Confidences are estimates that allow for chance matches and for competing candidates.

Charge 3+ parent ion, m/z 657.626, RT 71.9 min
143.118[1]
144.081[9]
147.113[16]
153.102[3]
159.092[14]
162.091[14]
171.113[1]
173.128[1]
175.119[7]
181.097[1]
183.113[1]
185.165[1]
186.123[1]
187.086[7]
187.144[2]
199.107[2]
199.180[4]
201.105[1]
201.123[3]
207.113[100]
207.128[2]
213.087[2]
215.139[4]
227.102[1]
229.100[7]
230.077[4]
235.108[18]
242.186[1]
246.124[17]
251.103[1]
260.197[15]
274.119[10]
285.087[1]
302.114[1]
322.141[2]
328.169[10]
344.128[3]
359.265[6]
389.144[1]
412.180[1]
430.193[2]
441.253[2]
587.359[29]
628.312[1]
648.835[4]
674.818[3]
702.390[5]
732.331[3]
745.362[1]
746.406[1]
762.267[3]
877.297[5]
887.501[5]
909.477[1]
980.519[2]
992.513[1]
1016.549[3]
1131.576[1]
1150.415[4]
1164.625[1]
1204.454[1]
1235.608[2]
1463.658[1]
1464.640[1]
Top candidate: SFSWDNCDEGKDPMVLK (prob. 0.99)
Modifications: none; Share of listed intensity explained: 74%; Backbone bonds with an ion: 12 of 16; Protein match: GM2 activator protein (GM2A, Q3S4D6); Protein positions: 33-49; Measured neutral mass: 1969.856 Da; Residues whose order the peaks leave open: S1-F2, N6-C7, G10-K11, P13-M14
Peaks accounted for: 147.113 is y1 | 159.092 is Imm-W | 186.123 is GK internal | 201.105 is PM-CO internal | 207.113 is a2 | 213.087 is DP internal | 229.100 is PM internal | 230.077 is DN internal | 235.108 is b2 | 242.186 is y2-H2O | 246.124 is SW-CO internal | 260.197 is y2 | 274.119 is SW internal | 302.114 is WD internal | 322.141 is b3 | 328.169 is PMV internal | 344.128 is DPM internal | 359.265 is y3 | 389.144 is SWD internal | 430.193 is DEGK internal | 441.253 is PMVL internal | 587.359 is y5 | 674.818 is y12²⁺ | 702.390 is y6 | 732.331 is y13²⁺ | 887.501 is y8 | 1016.549 is y9 | 1131.576 is y10 | 1463.658 is y13

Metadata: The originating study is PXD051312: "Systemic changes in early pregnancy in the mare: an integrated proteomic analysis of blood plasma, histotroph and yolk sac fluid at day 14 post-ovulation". Taxonomy: Equus caballus. Proteolysis: trypsin. How were the ions fragmented? By HCD.